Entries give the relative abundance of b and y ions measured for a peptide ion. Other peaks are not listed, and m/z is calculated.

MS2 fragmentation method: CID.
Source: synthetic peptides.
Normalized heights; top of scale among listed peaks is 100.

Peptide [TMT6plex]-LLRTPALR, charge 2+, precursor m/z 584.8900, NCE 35
175.119,24 y1
228.650,2 y4^2
288.203,4 y2
343.254,21 b1
357.224,5 y6^2
359.240,3 y3
405.774,2 b5^2
413.767,5 y7^2
441.292,11 b6^2
456.293,37 y4
497.834,39 b7^2
557.341,35 y5
612.439,16 b3
713.442,12 y6
810.540,5 b5
826.526,12 y7
881.577,13 b6
994.661,100 b7

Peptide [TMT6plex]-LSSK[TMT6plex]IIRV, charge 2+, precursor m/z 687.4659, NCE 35
274.187,3 y2
343.254,12 b1
387.271,4 y3
429.310,7 y5^2
430.286,8 b2
437.792,6 b4^2
472.826,2 y6^2
494.334,6 b5^2
500.355,11 y4
516.342,10 y7^2
517.318,2 b3
550.876,24 b6^2
628.926,100 b7^2
857.613,1 y5
874.576,5 b4
944.645,10 y6
987.660,7 b5
1031.677,33 y7
1100.744,13 b6

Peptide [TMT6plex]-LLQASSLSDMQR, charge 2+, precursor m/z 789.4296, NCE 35
303.178,6 y2
343.254,39 b1
375.184,4 y6^2
418.700,2 y7^2
434.218,95 y3
456.338,26 b2
497.735,5 y9^2
549.245,6 y4
561.764,5 y10^2
584.397,45 b3
618.306,12 y11^2
636.277,12 y5
655.434,28 b4
742.466,17 b5
749.361,11 y6
829.498,15 b6
836.393,17 y7
923.425,25 y8
942.582,12 b7
994.462,31 y9
1029.614,12 b8
1122.521,31 y10
1144.641,100 b9
1235.605,45 y11
1275.682,8 b10
1403.740,14 b11

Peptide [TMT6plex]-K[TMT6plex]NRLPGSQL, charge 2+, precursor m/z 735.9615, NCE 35
485.832,22 b4^2
501.267,32 y5
562.869,16 b6^2
587.428,19 b1
606.385,32 b7^2
614.351,16 y6
670.414,100 b8^2
701.471,14 b2
770.452,8 y7
857.572,14 b3
884.495,19 y8
970.656,22 b4
1211.762,3 b7

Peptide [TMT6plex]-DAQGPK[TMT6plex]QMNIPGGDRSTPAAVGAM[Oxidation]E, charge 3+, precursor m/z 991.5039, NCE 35
295.096,3 y2
345.197,17 b1
416.234,4 b2
423.154,4 y4
522.223,7 y5
528.316,7 b6^2
544.293,11 b3
592.345,18 b7^2
593.260,4 y6
601.314,7 b4
657.866,16 b8^2
698.367,3 b5
714.887,93 b9^2
761.350,11 y8
771.429,100 b10^2
819.956,4 b11^2
848.466,5 b12^2
862.398,1 y9
876.977,3 b13^2
895.414,4 y18^2
934.490,54 b14^2
949.430,4 y10
959.443,11 y19^2
1012.541,7 b15^2
1055.625,7 b6
1105.531,32 y11
1106.581,43 b17^2
1155.107,7 b18^2
1183.684,9 b7
1186.599,5 y21^2
1190.626,32 b19^2
1215.109,13 y22^2
1220.558,4 y12
1226.144,80 b20^2
1275.679,74 b21^2
1277.579,5 y13
1279.139,3 y23^2
1304.189,30 b22^2
1314.724,43 b8
1334.600,4 y14
1339.708,49 b23^2
1413.226,4 b24^2
1428.767,5 b9
1431.653,51 y15
1541.851,16 b10
1544.737,3 y16
1638.904,1 b11
1658.780,3 y17
1789.821,1 y18
1867.974,3 b14

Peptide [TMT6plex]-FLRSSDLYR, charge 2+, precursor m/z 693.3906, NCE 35
338.182,1 y2
377.239,4 b1
451.266,93 y3
468.261,10 b6^2
490.323,3 b2
505.275,3 y8^2
524.803,4 b7^2
566.293,2 y4
606.335,9 b8^2
646.424,7 b3
653.325,5 y5
733.456,1 b4
740.357,6 y6
820.488,1 b5
896.458,1 y7
935.515,100 b6
1009.543,4 y8
1048.599,4 b7
1211.662,19 b8

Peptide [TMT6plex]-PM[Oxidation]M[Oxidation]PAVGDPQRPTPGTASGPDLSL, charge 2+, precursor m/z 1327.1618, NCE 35
888.452,2 b6
932.974,9 y19^2
947.971,2 b16^2
983.490,4 b17^2
1014.510,4 y11
1027.006,2 b18^2
1055.517,4 b19^2
1060.500,41 b8
1090.536,5 y22^2
1104.043,4 b20^2
1115.558,4 y12
1161.556,25 b21^2
1164.054,2 y23^2
1212.611,5 y13
1261.615,5 b23^2
1285.612,16 b10
1441.713,2 b11
1593.823,100 y16
1639.813,2 b13
1765.871,5 y18

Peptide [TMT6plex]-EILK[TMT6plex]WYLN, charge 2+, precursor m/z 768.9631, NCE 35
359.213,8 b1
471.823,12 b4^2
472.297,13 b2
564.863,28 b5^2
585.381,7 b3
595.287,2 y4
646.394,69 b6^2
702.936,100 b7^2
942.639,5 b4
952.545,6 y5
1065.629,8 y6
1128.718,2 b5
1178.714,6 y7
1291.781,1 b6